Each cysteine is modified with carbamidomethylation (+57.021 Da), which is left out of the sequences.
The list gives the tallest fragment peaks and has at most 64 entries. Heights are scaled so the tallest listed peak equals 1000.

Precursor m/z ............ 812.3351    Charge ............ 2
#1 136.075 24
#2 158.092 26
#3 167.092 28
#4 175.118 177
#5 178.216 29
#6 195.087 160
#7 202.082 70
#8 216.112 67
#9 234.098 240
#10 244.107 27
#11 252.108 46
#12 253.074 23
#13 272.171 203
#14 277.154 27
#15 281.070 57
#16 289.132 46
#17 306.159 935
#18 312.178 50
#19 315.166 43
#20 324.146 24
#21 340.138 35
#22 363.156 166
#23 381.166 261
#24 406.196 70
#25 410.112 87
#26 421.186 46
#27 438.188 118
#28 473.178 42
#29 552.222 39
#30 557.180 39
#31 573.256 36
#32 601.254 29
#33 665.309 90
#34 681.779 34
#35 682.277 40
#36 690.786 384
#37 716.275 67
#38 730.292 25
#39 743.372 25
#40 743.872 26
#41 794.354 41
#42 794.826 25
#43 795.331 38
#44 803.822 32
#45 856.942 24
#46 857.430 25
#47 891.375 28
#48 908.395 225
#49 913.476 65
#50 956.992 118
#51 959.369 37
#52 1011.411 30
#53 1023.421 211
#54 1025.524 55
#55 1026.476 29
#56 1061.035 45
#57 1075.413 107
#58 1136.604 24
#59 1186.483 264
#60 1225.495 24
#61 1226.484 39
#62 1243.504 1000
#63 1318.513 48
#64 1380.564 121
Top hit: GWHGYDNELMDMR (99%)
Modifications: none; Molecular formula: C69H98N20O22S2; Theoretical neutral mass: 1622.6606 Da; Precursor error: -3.0 ppm; Cleavages seen: 11 of 12; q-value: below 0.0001; Source protein: Glycerophosphocholine cholinephosphodiesterase ENPP6 (ENPP6, Q6UWR7); Location: 352-364; Taxon: Homo sapiens; Residues the ladder does not order: G1-W2
Annotated peaks:
#1 136.075 24 (imm(Y))
#2 158.092 26 (y1-17)
#3 167.092 28 (int. HG-28)
#4 175.118 177 (y1)
#5 178.216 29 (unknown)
#6 195.087 160 (int. HG)
#7 202.082 70 (unknown)
#8 216.112 67 (a2)
#9 234.098 240 (unknown)
#10 244.107 27 (b2)
#11 252.108 46 (unknown)
#12 253.074 23 (unknown)
#13 272.171 203 (unknown)
#14 277.154 27 (unknown)
#15 281.070 57 (unknown)
#16 289.132 46 (y2-17)
#17 306.159 935 (y2)
#18 312.178 50 (unknown)
#19 315.166 43 (unknown)
#20 324.146 24 (int. WH)
#21 340.138 35 (unknown)
#22 363.156 166 (b3-18)
#23 381.166 261 (b3)
#24 406.196 70 (unknown)
#25 410.112 87 (unknown)
#26 421.186 46 (y3)
#27 438.188 118 (b4)
#28 473.178 42 (int. HGYD)
#29 552.222 39 (y4)
#30 557.180 39 (unknown)
#31 573.256 36 (a5)
#32 601.254 29 (b5)
#33 665.309 90 (y5)
#34 681.779 34 (y11-18^2)
#35 682.277 40 (y11-17^2)
#36 690.786 384 (y11^2)
#37 716.275 67 (b6)
#38 730.292 25 (unknown)
#39 743.372 25 (unknown)
#40 743.872 26 (unknown)
#41 794.354 41 (y6)
#42 794.826 25 (unknown)
#43 795.331 38 (unknown)
#44 803.822 32 (precursor-17^2)
#45 856.942 24 (unknown)
#46 857.430 25 (unknown)
#47 891.375 28 (y7-17)
#48 908.395 225 (y7)
#49 913.476 65 (unknown)
#50 956.992 118 (unknown)
#51 959.369 37 (b8)
#52 1011.411 30 (unknown)
#53 1023.421 211 (y8)
#54 1025.524 55 (unknown)
#55 1026.476 29 (unknown)
#56 1061.035 45 (unknown)
#57 1075.413 107 (unknown)
#58 1136.604 24 (unknown)
#59 1186.483 264 (y9)
#60 1225.495 24 (y10-18)
#61 1226.484 39 (y10-17)
#62 1243.504 1000 (y10)
#63 1318.513 48 (b11)
#64 1380.564 121 (y11)

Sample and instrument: Sample origin: Homo sapiens. Recorded for this sample: material: retinal pigment epithelium, organelle-enriched fraction; clinical group: early AMD (Minnesota Grading System stage 2). Enzymatic digestion was performed using trypsin. Instrument used: Orbitrap Fusion Lumos.